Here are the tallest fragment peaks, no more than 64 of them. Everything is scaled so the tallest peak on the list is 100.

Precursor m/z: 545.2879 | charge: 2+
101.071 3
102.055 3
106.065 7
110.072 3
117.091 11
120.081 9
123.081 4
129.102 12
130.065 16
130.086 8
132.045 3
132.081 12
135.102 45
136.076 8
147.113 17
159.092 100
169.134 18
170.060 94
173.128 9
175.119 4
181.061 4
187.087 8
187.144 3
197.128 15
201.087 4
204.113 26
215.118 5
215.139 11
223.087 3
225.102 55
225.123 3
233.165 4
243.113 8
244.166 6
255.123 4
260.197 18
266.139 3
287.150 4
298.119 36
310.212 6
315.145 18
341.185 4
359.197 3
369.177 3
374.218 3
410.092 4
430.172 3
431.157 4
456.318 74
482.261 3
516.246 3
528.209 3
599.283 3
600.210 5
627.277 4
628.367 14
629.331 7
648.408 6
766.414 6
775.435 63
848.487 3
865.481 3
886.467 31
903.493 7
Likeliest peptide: WQFGDPVLK (99%)
Modified residues: none | Elemental formula: C53H76N12O13 | Theoretical neutral mass: 1088.5655 Da | Mass error: -3.9 ppm | Bond coverage: 6 of 8 | Order not shown by the fragments: G4-D5, P6-V7
Peak identities:
imm(Q)	101.07
imm(F)	120.08
y1-H2O+	129.10
y1-NH3+	130.09
y1+	147.11
imm(W)	159.09
PV-CO internal	169.13
PV internal	197.13
y2+	260.20
a2+	287.15
b2-NH3+	298.12
PVL internal	310.21
b2+	315.15
GDPV internal	369.18
y4+	456.32
y6+	628.37
y7+	775.44
y8-NH3+	886.47
y8+	903.49

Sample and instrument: Sample species: Nicotiana benthamiana. Experimental condition: material: leaf; extract: streptavidin-enriched biotinylated proteins; treatment: biotin labelling; method: Q Exactive HF, top7; pooled peak list. Digestion enzyme: trypsin. Multiply charged fragments may be listed at their singly charged m/z, since the data were charge-deconvoluted.